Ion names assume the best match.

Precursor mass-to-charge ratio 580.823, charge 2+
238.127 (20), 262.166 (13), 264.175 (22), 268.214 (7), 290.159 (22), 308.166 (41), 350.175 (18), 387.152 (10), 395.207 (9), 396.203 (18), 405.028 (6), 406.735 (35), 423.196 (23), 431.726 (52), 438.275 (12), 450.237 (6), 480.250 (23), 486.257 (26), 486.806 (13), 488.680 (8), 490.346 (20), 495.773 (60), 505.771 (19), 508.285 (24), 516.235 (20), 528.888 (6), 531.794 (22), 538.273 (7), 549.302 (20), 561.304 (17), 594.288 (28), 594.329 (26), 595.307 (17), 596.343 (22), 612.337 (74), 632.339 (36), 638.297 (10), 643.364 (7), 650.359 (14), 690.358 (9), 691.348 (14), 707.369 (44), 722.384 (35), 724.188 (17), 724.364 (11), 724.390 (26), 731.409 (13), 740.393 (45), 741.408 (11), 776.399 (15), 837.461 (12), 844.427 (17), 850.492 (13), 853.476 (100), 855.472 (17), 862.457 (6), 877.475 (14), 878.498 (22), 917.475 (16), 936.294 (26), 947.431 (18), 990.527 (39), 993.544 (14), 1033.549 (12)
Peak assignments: 612.337 = y(5)+; 740.393 = y(6)+ +Q; 853.476 = y(7)+ +L; 990.527 = y(8)+ +H; 495.773 = y(8)++; 308.166 = b(3)+ +VAH; 549.302 = b(5)+ +LQ; 877.475 = b(8)+ +TVQ; 594.329 = y(5)-H2O+; 595.307 = y(5)-NH3+; 722.384 = y(6)-H2O+; 290.159 = b(3)-H2O+; 632.339 = b(6)-H2O+; 731.409 = b(7)-H2O+; 450.237 = internal AHLQ; 480.250 = internal HLQT
Proposed sequence: VAHLQTVQHK - toss-up, 50% or VAHIQTVQHK - toss-up, 50%
These differ only by I and L, which have the same mass.
Precursor neutral mass: 1159.631 Da

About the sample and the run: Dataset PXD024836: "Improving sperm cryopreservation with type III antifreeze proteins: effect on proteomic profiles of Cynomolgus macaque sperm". Conditions of this sample: organism: Macaca fascicularis; material: sperm. Proteins were proteolysed with trypsin. Spectra were acquired on timsTOF Pro.